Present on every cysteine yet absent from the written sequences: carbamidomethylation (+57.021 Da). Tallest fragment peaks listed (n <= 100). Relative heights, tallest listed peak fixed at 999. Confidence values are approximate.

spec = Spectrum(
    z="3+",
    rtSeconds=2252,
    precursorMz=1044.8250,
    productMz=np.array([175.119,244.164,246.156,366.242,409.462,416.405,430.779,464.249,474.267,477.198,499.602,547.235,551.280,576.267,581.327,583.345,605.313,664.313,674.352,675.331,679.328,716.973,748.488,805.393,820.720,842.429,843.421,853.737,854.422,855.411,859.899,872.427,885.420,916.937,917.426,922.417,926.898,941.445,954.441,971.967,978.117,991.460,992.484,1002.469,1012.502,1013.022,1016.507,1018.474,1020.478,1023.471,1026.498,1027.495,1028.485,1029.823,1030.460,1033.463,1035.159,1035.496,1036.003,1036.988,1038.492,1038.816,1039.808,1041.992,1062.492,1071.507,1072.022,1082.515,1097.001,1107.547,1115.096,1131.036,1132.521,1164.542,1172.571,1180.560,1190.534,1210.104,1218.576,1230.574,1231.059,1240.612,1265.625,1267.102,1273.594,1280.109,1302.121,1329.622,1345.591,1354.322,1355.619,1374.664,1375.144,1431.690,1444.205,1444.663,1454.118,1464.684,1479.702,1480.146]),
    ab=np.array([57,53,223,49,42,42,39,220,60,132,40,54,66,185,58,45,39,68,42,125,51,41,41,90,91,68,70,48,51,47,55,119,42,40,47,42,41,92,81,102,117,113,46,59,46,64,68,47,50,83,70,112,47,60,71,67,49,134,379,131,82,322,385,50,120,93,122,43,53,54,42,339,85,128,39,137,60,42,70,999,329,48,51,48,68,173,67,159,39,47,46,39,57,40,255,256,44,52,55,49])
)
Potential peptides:
1) SLANSGGWVPIKEYSSEHQAADMAEIDAR	99%
Mods: none
Formula: C134H206N38O47S
Error: -2.8 ppm
Bonds covered: 15 of 28
Measured neutral mass: 3131.453 Da
Order not shown by the fragments: S1-A3, N4-G6, I11-E17, A21-D22, A24-E25, I26-D27
Peaks accounted for: 175.119 [y1] | 244.164 [a3] | 246.156 [y2] | 474.267 [y4] | 664.313 [y12^2] | 674.352 [y6] | 805.393 [y7] | 854.422 [b9-H2O] | 855.411 [b9-NH3] | 872.427 [b9] | 954.441 [y26^3] | 971.967 [b18^2] | 991.460 [y9] | 1027.495 [b19-NH3^2] | 1036.003 [b19^2] | 1038.816 [precursor-H2O^3] | 1062.492 [y10] | 1071.507 [b20^2] | 1082.515 [y19^2] | 1131.036 [y20^2] | 1164.542 [b22^2] | 1180.560 [y21^2] | 1190.534 [y11] | 1273.594 [y22^2] | 1302.121 [y23^2] | 1479.702 [b28^2]

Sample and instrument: Conditions of this sample: run type: standard. The peptide ions were fragmented by HCD. Sample: chemically synthesised peptides.